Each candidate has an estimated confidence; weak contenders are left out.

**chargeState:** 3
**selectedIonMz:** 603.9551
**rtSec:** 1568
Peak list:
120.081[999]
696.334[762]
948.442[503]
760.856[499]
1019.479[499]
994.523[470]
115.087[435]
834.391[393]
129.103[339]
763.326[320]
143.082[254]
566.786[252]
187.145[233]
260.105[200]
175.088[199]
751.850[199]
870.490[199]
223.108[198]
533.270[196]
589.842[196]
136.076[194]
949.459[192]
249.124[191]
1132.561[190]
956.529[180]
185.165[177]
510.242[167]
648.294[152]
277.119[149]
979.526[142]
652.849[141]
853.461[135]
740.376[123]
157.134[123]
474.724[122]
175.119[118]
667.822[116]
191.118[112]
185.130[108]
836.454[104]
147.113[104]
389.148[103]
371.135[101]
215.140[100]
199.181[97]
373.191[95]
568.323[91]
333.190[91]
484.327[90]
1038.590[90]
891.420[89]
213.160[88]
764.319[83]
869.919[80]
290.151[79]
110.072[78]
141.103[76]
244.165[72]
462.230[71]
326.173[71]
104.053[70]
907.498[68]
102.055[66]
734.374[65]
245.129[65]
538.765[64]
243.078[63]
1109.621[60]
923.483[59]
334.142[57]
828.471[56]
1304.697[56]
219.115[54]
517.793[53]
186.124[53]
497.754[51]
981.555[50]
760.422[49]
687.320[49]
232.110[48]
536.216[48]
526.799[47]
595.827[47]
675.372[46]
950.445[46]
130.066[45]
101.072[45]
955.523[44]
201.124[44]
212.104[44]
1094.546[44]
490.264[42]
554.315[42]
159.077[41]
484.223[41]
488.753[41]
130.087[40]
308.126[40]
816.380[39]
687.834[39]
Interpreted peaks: 175.119 (y1+), 333.190 (y3+), 462.230 (y4+), 533.270 (y5+), 648.294 (y6+), 763.326 (y7+), 891.420 (y8+), 948.442 (y9+), 474.724 (y9++), 1019.479 (y10+), 510.242 (y10++), 1132.561 (y11+), 566.786 (y11++), 667.822 (y12++), 696.334 (y13++), 760.856 (y14++), 834.391 (y15++), 143.082 (b2+), 290.151 (b3+), 245.129 (y2-NH3+), 223.108 (y4-NH3++), 751.850 (y14-H2O++), 115.087 (a2+), 157.134 (int. LA-CO), 159.077 (int. AS), 185.130 (int. LA), 186.124 (int. GK), 191.118 (int. AF-CO), 219.115 (int. AF), 232.110 (int. GW(ox)-CO), 249.124 (int. FE-CO), 260.105 (int. GW(ox)), 277.119 (int. FE), 334.142 (int. FEG), 371.135 (int. EGW(ox)-H2O), 373.191 (int. GW(ox)L), 389.148 (int. EGW(ox)), 536.216 (int. FEGW(ox)), 102.055 (immonium E), 120.081 (immonium F)
Likeliest peptide: AAFEGW(ox)LAGKDDAEASR [strong, 90%]
Theoretical neutral mass: 1808.8329 Da
Cleavages seen: 14 of 16
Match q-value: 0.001
Species: Nitratidesulfovibrio vulgaris

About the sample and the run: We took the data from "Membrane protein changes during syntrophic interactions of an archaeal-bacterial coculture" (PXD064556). The study's record names Nitratidesulfovibrio vulgaris str. Hildenborough and Methanococcus maripaludis S2. Sample details: material: whole cells; medium: CCMA medium, anaerobic, 37 °C; time: stationary phase. Proteins were proteolysed with trypsin. The mass spectrometer used was Orbitrap Exploris 480, with HCD as the fragmentation method.